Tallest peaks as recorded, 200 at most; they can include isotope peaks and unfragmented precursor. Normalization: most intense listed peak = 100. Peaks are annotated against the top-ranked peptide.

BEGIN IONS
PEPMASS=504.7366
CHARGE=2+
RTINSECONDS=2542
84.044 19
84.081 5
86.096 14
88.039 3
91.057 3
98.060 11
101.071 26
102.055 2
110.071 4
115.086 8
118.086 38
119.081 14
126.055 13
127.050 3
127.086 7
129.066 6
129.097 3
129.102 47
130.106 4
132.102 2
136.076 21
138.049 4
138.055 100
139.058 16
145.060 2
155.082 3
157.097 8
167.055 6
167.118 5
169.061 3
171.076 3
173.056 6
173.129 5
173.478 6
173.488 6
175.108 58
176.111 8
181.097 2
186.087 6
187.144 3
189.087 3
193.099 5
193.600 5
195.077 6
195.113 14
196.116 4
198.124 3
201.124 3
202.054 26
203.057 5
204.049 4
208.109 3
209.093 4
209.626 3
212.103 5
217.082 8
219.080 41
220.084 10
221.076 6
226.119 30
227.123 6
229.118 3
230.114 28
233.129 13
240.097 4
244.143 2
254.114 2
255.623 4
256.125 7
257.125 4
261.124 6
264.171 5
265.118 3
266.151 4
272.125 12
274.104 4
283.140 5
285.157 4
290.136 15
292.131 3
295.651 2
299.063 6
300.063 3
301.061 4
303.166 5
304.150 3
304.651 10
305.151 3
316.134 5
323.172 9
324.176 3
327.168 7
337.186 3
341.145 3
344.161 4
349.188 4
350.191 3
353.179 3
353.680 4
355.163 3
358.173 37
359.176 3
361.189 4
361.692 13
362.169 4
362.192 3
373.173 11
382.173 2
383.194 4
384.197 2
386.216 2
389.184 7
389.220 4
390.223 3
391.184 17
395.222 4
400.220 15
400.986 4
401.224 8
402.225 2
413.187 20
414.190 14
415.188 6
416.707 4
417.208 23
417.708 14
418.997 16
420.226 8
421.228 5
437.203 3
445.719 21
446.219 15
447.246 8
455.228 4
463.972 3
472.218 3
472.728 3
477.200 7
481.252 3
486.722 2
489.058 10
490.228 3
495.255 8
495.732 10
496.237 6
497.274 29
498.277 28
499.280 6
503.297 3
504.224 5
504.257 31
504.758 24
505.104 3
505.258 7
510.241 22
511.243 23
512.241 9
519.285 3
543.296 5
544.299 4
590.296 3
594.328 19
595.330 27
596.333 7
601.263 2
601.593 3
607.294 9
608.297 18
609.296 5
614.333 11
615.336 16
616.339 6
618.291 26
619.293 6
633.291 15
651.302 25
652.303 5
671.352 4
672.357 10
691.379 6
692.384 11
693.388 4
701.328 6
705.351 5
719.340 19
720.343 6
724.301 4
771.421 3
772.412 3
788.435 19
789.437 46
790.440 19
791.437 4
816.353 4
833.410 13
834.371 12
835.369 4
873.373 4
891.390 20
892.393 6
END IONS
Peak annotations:
imm Q-NH3 84.044
imm D 88.039
imm Q 101.071
y1 118.086
imm Y 136.076
y2-H2O 157.097
y2 175.108
y2 isotope 176.111
b2-H2O 212.103
b2 230.114
y3-H2O 272.125
internal-TDG 274.104
y3 290.136
b3-NH3 341.145
b3 358.173
b3 isotope 359.176
y4-H2O 373.173
internal-QPY 389.184
y4 391.184
b4 455.228
internal-PYTD 477.200
precursor-H2O^2+ 495.732
precursor-H2O^2+ isotope 496.237
a5 590.296
b5-NH3 601.263
b5 618.291
b5 isotope 619.293
y6-H2O 633.291
y6 651.302
y6 isotope 652.303
b6-H2O 701.328
b6 719.340
b6 isotope 720.343
b7-H2O 816.353
b7 834.371
b7 isotope 835.369
b8-H2O 873.373
b8 891.390
b8 isotope 892.393
Proposed peptide: TQQPYTDGV
Est. probability: 99%
Share of listed intensity explained: 27%
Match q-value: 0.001
Protein's organism: Homo sapiens
Precursor neutral mass: 1007.459 Da
Order not fixed by the main ion series: T1-Q2
Likely co-fragmented peptide: AM[+15.9949]PPPPPQGV (2+), giving b2 219.080, y3 303.166, b3 316.134, y4 400.220, b4 413.187, y5 497.274, b5 510.241, y6 594.328, b6 607.294, y7 691.379, y8 788.435

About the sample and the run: In terms of species, the sample is from Homo sapiens. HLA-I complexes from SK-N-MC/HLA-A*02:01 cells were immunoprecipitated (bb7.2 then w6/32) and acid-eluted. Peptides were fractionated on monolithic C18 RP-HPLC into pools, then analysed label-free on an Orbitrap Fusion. The samples were not digested with a protease. Acquisition details: instrument Orbitrap Fusion, fragmentation HCD.